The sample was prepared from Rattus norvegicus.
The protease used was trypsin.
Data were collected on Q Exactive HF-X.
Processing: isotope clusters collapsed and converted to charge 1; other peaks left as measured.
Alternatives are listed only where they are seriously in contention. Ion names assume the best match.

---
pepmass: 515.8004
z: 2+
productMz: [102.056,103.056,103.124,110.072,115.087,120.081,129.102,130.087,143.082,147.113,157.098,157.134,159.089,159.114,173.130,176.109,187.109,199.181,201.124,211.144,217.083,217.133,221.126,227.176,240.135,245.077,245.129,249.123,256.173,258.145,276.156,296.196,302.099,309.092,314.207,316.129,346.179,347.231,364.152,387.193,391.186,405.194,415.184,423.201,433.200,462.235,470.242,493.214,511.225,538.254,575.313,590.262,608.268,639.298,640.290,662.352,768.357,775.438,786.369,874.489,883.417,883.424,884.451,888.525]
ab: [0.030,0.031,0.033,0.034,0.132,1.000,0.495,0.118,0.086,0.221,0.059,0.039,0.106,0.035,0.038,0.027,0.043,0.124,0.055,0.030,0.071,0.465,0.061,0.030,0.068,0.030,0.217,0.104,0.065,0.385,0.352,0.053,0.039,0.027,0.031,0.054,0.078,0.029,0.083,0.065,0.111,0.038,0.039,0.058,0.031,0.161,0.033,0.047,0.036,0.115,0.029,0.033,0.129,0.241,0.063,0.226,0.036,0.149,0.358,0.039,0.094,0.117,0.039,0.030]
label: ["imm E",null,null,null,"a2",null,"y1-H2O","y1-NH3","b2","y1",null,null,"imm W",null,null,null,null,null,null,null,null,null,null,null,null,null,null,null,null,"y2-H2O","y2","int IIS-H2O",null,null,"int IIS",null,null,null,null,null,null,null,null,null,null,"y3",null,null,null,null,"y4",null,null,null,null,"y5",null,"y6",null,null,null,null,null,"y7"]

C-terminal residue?
It is lysine (K).

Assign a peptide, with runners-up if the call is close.
* AAIISIWEK (99%)

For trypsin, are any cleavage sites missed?
Count: 0.

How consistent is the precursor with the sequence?
The calculated value is m/z 515.8002, and the resulting error is +0.4 ppm.